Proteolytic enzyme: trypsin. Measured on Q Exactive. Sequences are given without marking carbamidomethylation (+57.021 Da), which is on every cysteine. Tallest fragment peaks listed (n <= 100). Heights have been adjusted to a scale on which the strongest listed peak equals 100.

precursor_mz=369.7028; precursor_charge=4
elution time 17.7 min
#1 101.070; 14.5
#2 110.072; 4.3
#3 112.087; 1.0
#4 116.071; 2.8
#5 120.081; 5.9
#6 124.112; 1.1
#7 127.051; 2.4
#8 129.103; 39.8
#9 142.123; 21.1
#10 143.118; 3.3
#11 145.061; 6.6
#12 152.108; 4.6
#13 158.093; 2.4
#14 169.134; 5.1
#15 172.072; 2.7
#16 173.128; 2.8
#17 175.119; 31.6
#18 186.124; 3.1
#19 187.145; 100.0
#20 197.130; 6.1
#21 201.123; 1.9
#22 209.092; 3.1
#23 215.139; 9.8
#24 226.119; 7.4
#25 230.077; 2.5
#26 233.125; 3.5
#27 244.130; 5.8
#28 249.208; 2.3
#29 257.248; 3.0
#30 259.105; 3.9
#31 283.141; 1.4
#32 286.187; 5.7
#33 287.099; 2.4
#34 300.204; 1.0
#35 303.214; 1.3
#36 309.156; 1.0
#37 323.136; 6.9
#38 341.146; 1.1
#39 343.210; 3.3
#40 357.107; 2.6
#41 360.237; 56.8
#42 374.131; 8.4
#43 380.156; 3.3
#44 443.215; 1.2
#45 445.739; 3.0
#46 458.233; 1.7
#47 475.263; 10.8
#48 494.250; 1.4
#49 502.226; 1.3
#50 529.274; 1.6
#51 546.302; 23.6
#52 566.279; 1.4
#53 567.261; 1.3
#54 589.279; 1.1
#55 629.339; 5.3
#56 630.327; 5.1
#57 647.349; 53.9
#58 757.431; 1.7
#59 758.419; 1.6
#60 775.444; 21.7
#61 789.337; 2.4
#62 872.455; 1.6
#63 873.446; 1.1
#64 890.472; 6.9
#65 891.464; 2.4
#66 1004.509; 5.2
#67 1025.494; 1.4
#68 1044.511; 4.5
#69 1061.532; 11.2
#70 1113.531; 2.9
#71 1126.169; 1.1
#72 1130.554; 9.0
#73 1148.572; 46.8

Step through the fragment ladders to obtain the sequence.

A neutral mass of 1474.782 Da follows from the precursor at m/z 369.7028 with charge 4+.

y series, reading in from the C-terminus, initial value water plus a proton (19.018):
y1 175.119: +156.101 = R
y2 303.214: +128.095 = K
y3 360.237: +57.023 = G
y4 475.263: +115.026 = D
y5 546.302: +71.039 = A
y6 647.349: +101.047 = T
y7 775.444: +128.095 = K
y8 890.472: +115.028 = D
y9 1004.509: +114.037 = N
y10 1061.532: +57.023 = G
y11 1148.572: +87.040 = S
Step from the last y ion to MH+: 327.22 = a stretch of undetermined residues

Together the steps give [gap 327.22]SGNDKTADGKR, with each open stretch written as its mass.

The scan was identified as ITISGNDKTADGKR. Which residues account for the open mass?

327.22: ITI, 327.216 by calculation
The peptide's calculated mass is 1474.774 Da.

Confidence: 99%
Peak labels:
| m/z | ion |
|---|---|
| 175.119 | y1 |
| 303.214 | y2 |
| 360.237 | y3 |
| 475.263 | y4 |
| 546.302 | y5 |
| 647.349 | y6 |
| 775.444 | y7 |
| 890.472 | y8 |
| 445.739 | y8^2 |
| 1004.509 | y9 |
| 1061.532 | y10 |
| 1148.572 | y11 |
| 215.139 | b2 |
| 158.093 | y1-NH3 |
| 286.187 | y2-NH3 |
| 343.210 | y3-NH3 |
| 458.233 | y4-NH3 |
| 529.274 | y5-NH3 |
| 629.339 | y6-H2O |
| 630.327 | y6-NH3 |
| 757.431 | y7-H2O |
| 758.419 | y7-NH3 |
| 872.455 | y8-H2O |
| 873.446 | y8-NH3 |
| 494.250 | y9-NH3^2 |
| 1044.511 | y10-NH3 |
| 1130.554 | y11-H2O |
| 566.279 | y11-NH3^2 |
| 197.130 | b2-H2O |
| 187.145 | a2 |
| 127.051 | int. SG-H2O |
| 145.061 | int. SG |
| 172.072 | int. GN |
| 173.128 | int. IS-CO |
| 186.124 | int. GK |
| 201.123 | int. IS |
| 230.077 | int. ND |
| 244.130 | int. DK |
| 259.105 | int. SGN |
| 287.099 | int. GND |
| 374.131 | int. SGND |
| 112.087 | immonium R-NH3 |